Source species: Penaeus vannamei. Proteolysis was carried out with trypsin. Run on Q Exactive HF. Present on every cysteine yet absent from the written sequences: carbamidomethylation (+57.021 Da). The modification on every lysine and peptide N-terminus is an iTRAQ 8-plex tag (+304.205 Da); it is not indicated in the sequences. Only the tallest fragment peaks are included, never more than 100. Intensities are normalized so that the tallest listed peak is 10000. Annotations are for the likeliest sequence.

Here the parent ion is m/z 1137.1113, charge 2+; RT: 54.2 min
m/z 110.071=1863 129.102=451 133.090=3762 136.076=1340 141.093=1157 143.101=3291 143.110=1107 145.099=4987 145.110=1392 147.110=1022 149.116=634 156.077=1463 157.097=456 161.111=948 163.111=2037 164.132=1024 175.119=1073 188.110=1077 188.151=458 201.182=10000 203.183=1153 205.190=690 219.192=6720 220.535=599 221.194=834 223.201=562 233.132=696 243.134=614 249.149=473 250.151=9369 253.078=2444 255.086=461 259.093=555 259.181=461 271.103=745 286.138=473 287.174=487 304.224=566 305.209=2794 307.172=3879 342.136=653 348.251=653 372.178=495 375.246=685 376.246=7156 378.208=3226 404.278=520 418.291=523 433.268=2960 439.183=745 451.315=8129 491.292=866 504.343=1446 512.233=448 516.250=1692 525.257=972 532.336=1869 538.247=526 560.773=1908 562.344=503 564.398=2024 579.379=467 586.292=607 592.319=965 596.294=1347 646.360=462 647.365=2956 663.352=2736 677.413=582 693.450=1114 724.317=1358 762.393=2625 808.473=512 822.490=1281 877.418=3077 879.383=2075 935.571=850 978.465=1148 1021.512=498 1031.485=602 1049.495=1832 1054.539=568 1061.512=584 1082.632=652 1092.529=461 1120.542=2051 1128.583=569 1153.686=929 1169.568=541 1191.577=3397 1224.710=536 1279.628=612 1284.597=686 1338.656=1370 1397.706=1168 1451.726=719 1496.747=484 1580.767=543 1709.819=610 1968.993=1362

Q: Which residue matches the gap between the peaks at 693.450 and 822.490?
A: Peak-to-peak difference 129.040; matches glutamate (E), residue mass 129.043.

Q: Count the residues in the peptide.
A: 16 residues long.

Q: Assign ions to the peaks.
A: y1 +K at 451.32, y2 +L at 564.40, y3 +E at 693.45, y4 +E at 822.49, y5 +L at 935.57, y6 +F at 1082.63, y7 +A at 1153.69, y8 +A at 1224.71, b1 +A at 376.25, b2 +G at 433.27, b3 +V at 532.34, b4 +D at 647.37, b5 +D at 762.39, b6 +D at 877.42, b7 +T at 978.47, b8 +A at 1049.50, b9 +A at 1120.54, b10 +A at 1191.58, b11 +F at 1338.66, b12 +L at 1451.73, b13 +E at 1580.77, b14 +E at 1709.82, b8-H2O at 1031.49, a1 at 348.25, a3 at 504.34, a8 at 1021.51, precursor-NH3(2+) at 1128.58, internal-LEE at 372.18

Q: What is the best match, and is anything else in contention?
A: AGVDDDTAAAFLEELK, very strong

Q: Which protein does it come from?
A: Dihydrolipoamide acetyltransferase component of pyruvate dehydrogenase complex (C7M84_025216, A0A3R7SYK3), residues 439 to 454.